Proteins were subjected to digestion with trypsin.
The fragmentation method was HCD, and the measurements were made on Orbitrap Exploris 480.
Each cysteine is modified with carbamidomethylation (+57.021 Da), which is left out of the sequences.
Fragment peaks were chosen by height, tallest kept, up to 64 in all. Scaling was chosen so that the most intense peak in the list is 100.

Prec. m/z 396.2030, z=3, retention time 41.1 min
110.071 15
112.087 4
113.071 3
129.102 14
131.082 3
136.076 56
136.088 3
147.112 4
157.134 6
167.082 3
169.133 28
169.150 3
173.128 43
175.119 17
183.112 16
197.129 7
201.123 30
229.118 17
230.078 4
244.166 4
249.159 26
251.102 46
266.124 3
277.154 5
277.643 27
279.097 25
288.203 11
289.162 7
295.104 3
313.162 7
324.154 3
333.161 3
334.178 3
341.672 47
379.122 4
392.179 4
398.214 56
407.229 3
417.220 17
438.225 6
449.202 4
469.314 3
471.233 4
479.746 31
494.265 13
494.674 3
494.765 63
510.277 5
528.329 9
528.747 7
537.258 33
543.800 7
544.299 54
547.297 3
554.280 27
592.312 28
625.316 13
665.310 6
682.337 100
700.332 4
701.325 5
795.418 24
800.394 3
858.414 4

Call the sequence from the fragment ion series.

Precursor m/z 396.2030 at 3+ works out to 1185.587 Da neutral mass.

y ladder from the C-terminus, baseline water + proton = 19.018:
y1 175.119: +156.101 = R
y2 289.162: +114.043 = N
y3 417.220: +128.058 = Q
y4 554.280: +137.060 = H
y5 625.316: +71.036 = A
y6 682.337: +57.021 = G
y7 795.418: +113.081 = L/I
The whole peptide (MH+) lies 391.18 above the last y ion, matching a stretch of undetermined residues

b-ion ladder, read starting at the N-terminus, from a single proton (1.007):
b2 229.118: +228.111 = possibly D + L/I, or E + V, or M + P
b3 392.179: +163.061 = Y

Putting the steps together: <gap 228.111>YLGAHQNR. This is not a full sequence. Read L as L or I.

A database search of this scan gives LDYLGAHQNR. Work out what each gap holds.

228.111 Da is LD, whose residues add up to 228.111.
The peptide's calculated mass is 1185.589 Da.

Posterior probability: 99%
Marked peaks: {"imm. H": 110.071, "imm. R-NH3": 112.087, "imm. Y": 136.076, "y_1+": 175.119, "a_2+": 201.123, "b_2+": 229.118, "internal-YL-CO": 249.159, "internal-DY-CO": 251.102, "internal-HQ": 266.124, "internal-YL": 277.154, "y_4++": 277.643, "internal-DY": 279.097, "y_2+": 289.162, "y_5++": 313.162, "y_6-NH3++": 333.161, "internal-YLG": 334.178, "y_6++": 341.672, "b_3+": 392.179, "y_7++": 398.214, "y_3+": 417.220, "internal-DYLG": 449.202, "y_8-NH3++": 471.233, "y_8++": 479.746, "y_9-NH3++": 528.747, "y_9++": 537.258, "y_4+": 554.280, "y_5+": 625.316, "y_6-NH3+": 665.310, "y_6+": 682.337, "y_7+": 795.418}